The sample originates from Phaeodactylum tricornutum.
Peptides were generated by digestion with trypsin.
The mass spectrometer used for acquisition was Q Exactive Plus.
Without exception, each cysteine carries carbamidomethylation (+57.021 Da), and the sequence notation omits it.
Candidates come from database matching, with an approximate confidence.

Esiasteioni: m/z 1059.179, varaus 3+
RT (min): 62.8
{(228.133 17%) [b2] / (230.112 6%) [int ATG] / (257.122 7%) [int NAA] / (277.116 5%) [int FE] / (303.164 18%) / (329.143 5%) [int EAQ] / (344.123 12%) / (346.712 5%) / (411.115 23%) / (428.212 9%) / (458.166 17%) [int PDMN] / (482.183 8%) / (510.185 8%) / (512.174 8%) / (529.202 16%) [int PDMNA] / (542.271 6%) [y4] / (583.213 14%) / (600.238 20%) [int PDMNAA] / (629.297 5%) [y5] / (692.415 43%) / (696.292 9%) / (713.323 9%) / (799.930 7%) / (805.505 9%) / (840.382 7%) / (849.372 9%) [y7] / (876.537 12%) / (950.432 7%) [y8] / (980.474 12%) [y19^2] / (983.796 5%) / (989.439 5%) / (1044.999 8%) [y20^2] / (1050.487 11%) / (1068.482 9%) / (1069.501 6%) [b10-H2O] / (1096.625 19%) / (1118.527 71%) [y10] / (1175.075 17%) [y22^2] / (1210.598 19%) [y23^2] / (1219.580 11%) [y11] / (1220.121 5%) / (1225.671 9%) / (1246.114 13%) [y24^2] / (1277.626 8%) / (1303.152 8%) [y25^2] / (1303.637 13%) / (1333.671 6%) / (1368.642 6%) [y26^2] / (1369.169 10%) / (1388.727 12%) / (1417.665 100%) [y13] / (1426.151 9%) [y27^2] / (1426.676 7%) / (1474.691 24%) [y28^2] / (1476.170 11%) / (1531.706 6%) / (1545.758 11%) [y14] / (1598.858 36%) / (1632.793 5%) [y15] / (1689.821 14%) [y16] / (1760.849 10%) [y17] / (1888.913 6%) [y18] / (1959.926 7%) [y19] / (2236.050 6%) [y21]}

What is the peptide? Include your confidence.
NLPDMNAAIFEAQAGSKPTTPATGYSGYFR
Est. probability: 0.99

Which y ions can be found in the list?
y4, y5, y7, y8, y10, y11, y13, y14, y15, y16, y17, y18, y19, y20, y21, y22, y23, y24, y25, y26, y27 and y28.

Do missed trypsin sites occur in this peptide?
The peptide contains none.

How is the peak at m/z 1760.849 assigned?
The peak at m/z 1760.849 is assigned to y17, which represents the last 17 residues (AGSKPTTPATGYSGYFR), charge 1+.

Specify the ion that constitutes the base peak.
Ion: y13. m/z: 1417.665. Corresponds to the last 13 residues (PTTPATGYSGYFR), charge 1+.